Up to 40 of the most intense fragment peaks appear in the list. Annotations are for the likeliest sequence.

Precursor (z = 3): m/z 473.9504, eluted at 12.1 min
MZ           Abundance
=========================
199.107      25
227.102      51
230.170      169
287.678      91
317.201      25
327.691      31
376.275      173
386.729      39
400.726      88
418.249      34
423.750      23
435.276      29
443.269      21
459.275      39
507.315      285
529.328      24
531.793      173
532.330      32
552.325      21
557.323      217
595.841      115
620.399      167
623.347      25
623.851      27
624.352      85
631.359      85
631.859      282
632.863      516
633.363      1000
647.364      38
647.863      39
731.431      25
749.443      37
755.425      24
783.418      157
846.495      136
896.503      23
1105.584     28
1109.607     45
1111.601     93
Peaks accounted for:
230.17 intact tag
287.68 b3++
317.20 b1
327.69 b4-NH3++
376.28 y1
400.73 b5++
418.25 b2
423.75 y5++
507.32 y2
552.33 y7++
557.32 b3-NH3
620.40 y3
731.43 y4-H2O
749.44 y4
783.42 b5-NH3
846.50 y5
896.50 b6-NH3
Top candidate: (+229.16)-STRPEIMK(+229.16)
Confidence: 99%
Precursor error: -1.9 ppm
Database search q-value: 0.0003
Protein's organism: Chaetomium thermophilum
Precursor neutral mass: 1418.829 Da

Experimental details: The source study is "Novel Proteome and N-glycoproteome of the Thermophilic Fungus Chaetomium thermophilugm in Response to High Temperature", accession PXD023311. Sampled organism(s): Thermochaetoides thermophila. Conditions of this sample: strain: CGMCC 3.17990; material: mycelium; medium: CCM medium; time: 3 days growth; temperature: 30, 50 and 55 °C mixed in one TMT set; fraction: 12. Digestion: trypsin. Spectra from Q Exactive Plus, fragmentation method HCD.